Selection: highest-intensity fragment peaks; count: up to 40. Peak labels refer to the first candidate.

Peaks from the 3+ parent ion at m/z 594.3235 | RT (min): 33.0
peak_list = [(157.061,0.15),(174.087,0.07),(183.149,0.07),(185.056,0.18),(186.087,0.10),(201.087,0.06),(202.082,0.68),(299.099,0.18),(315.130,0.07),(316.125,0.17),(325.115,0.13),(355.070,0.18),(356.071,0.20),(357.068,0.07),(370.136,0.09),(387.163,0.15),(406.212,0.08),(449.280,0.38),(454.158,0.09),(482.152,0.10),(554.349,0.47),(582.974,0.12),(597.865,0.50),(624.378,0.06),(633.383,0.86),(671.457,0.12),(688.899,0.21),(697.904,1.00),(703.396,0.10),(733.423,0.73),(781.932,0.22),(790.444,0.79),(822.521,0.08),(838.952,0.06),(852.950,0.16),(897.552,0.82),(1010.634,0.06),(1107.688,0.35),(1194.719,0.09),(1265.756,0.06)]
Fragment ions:
- 174.09: a2+
- 185.06: b2-NH3+
- 186.09: internal-NA
- 201.09: internal-AE
- 202.08: b2+
- 299.10: b3-NH3+
- 315.13: internal-NAE
- 316.13: b3+
- 370.14: b4-NH3+
- 387.16: b4+
- 449.28: y8++
- 554.35: y10++
- 597.87: y11++
- 624.38: y12-H2O++
- 633.38: y12++
- 671.46: y6+
- 688.90: y13-H2O++
- 697.90: y13++
- 733.42: y14++
- 781.93: y15-NH3++
- 790.44: y15++
- 838.95: y16-NH3++
- 897.55: y8+
- 1010.63: y9+
- 1107.69: y10+
- 1194.72: y11+
- 1265.76: y12+
Potential peptides:
  SNNAEASPLPEKRVLVG	very high
Chemical formula: C76H129N23O26
Monoisotopic mass: 1779.9479 Da
Error: +0.4 ppm
Share of listed intensity explained: 85%
Backbone bonds with an ion: 9 of 16
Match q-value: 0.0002
Taxon: Physcomitrium patens
Residues the ladder does not order: S1-N2, P10-E11, K12-G17

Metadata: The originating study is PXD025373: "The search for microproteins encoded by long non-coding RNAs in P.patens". Source organism: Physcomitrium patens. Peptidomic mass spectrometry of the moss Physcomitrella patens was used to validate translation of small open reading frames predicted in long non-coding RNAs. Endogenous peptide extraction as described previously; LC-MS/MS on a Q Exactive HF. Protease treatment was omitted before the peptides were measured. Fragment spectra were generated by HCD and measured on Q Exactive HF.